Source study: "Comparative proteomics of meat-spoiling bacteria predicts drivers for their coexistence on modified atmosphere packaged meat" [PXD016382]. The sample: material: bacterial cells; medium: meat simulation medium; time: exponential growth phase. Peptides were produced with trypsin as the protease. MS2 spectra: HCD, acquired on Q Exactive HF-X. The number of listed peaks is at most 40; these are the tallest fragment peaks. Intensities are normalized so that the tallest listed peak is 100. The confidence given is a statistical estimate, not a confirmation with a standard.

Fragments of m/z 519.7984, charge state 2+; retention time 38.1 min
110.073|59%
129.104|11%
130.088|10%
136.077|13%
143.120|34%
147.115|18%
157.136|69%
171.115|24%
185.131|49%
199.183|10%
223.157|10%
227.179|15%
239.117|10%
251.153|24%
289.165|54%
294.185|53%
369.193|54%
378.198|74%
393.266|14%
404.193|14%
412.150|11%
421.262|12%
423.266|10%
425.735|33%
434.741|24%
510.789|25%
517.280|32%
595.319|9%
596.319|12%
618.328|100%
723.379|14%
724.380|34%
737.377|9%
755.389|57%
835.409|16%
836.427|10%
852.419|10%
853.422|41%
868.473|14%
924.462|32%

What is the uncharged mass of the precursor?
The m/z less the proton mass (1.00728), all multiplied by 2, is 1037.582 Da.

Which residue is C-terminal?
R, that is, arginine.

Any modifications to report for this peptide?
Nope.

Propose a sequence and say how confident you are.
GILHTIDGGR (0.99)

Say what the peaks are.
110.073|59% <H immonium>
129.104|11% <?>
130.088|10% <?>
136.077|13% <?>
143.120|34% <a2+>
147.115|18% <?>
157.136|69% <?>
171.115|24% <b2+>
185.131|49% <?>
199.183|10% <int IL-CO>
223.157|10% <int LH-CO>
227.179|15% <int IL>
239.117|10% <int HT>
251.153|24% <int LH>
289.165|54% <y3+>
294.185|53% <?>
369.193|54% <y7-H2O++>
378.198|74% <y7++>
393.266|14% <a4+>
404.193|14% <y4+>
412.150|11% <?>
421.262|12% <b4+>
423.266|10% <?>
425.735|33% <y8-H2O++>
434.741|24% <y8++>
510.789|25% <precursor-H2O++>
517.280|32% <y5+>
595.319|9% <?>
596.319|12% <?>
618.328|100% <y6+>
723.379|14% <?>
724.380|34% <?>
737.377|9% <y7-H2O+>
755.389|57% <y7+>
835.409|16% <?>
836.427|10% <?>
852.419|10% <?>
853.422|41% <?>
868.473|14% <y8+>
924.462|32% <?>

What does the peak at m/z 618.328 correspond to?
The m/z 618.328 peak is y6+, meaning the last 6 residues (TIDGGR), charge 1+.

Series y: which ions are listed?
y3, y4, y5, y6, y7 and y8.

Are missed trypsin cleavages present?
None were missed.

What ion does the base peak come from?
Peak at m/z 618.328, assigned y6+: the last 6 residues (TIDGGR), charge 1+.